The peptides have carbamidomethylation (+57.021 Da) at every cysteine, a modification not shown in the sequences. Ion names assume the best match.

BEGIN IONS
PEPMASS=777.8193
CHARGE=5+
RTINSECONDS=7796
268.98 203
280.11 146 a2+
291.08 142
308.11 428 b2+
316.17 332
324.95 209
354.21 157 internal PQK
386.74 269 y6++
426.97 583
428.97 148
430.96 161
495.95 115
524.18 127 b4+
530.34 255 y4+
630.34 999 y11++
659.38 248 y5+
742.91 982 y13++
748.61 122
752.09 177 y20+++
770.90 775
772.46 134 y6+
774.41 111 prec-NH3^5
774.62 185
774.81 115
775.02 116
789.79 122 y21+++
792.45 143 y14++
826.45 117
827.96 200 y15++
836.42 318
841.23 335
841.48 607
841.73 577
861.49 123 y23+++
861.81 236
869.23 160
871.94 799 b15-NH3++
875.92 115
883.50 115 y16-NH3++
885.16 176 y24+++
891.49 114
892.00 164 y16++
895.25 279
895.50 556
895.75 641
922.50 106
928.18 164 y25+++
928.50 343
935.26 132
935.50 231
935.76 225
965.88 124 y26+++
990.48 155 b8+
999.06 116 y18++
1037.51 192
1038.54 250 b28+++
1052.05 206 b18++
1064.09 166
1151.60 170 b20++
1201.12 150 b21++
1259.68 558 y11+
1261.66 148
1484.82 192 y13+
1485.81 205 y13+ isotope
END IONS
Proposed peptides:
1. FCSEPQKILEASQLKETLQAVPKPGAFDLEQVKR: very high, 99%
Intensity explained: 48% | Backbone bonds with an ion: 17 of 33 | Source protein: DNA-directed RNA polymerase, mitochondrial (POLRMT, O00411) | Taxon: Homo sapiens | Neutral mass: 3884.060 Da | Stretches of unproven order: F1-C2, S3-E4, P5-I8, S12-Q13, K15-E16, T17-L18, P22-K23, P24-D28, Q31-R34

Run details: Species in the dataset: Homo sapiens and Mus musculus. Protein digestion was performed with trypsin. The data come from Q Exactive.